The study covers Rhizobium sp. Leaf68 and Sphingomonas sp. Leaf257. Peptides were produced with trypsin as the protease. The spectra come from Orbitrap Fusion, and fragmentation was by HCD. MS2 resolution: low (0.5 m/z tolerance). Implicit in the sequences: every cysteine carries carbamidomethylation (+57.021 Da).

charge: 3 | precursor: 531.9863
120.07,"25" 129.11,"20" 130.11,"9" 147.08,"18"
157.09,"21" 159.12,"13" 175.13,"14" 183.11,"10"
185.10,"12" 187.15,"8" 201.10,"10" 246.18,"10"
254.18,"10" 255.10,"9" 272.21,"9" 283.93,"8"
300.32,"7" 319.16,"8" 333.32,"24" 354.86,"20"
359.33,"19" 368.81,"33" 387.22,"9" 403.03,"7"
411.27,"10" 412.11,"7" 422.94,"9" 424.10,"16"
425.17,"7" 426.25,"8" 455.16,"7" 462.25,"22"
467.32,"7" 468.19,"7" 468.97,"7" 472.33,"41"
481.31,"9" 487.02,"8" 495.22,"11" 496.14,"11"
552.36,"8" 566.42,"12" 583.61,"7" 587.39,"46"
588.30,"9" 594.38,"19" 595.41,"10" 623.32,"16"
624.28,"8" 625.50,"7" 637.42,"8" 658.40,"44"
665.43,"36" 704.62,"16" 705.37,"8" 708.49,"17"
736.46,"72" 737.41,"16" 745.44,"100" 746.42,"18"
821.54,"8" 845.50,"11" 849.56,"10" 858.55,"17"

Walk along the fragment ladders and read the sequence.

The precursor at m/z 531.9863, charge 3+, has a neutral mass of 1592.937 Da.

Starting from water plus a proton (19.018), the y series reads from the C-terminus:
y1 175.13: +156.11 = R
y2 246.18: +71.05 = A
y3 359.33: +113.15 = L/I
y4 472.33: +113.00 = L/I
y5 587.39: +115.06 = D
y6 658.40: +71.01 = A
y7 745.44: +87.04 = S
y8 858.55: +113.11 = L/I
Taking the last y ion from MH+ leaves 735.39 = a stretch of undetermined residues

We read the b series from the N-terminus, starting from a proton (1.007):
b 481.31: +480.30 = a stretch of undetermined residues
b 594.38: +113.07 = L/I
b 665.43: +71.05 = A
b 736.46: +71.03 = A
b 849.56: +113.10 = L/I

These steps get as far as {480.30}LAALSADLLAR, leaving the gaps open. Mass does not tell L from I, so L stands for either.

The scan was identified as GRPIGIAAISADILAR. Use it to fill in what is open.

GRPIG accounts for the 480.30 gap (calc. 480.281).
The peptide's calculated mass is 1592.936 Da.

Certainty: very strong
Peak assignments: [(745.44, "y7"), (736.46, "b8"), (587.39, "y5"), (658.40, "y6"), (472.33, "y4"), (665.43, "b7"), (368.81, "b8++"), (333.32, "b7++"), (157.09, "y1-H2O"), (594.38, "b6"), (359.33, "y3"), (746.42, "y7 isotope"), (858.55, "y8"), (737.41, "b8 isotope"), (175.13, "y1"), (566.42, "a6"), (849.56, "b9"), (246.18, "y2"), (588.30, "y5 isotope"), (481.31, "b5"), (637.42, "a7"), (468.97, "b10++")]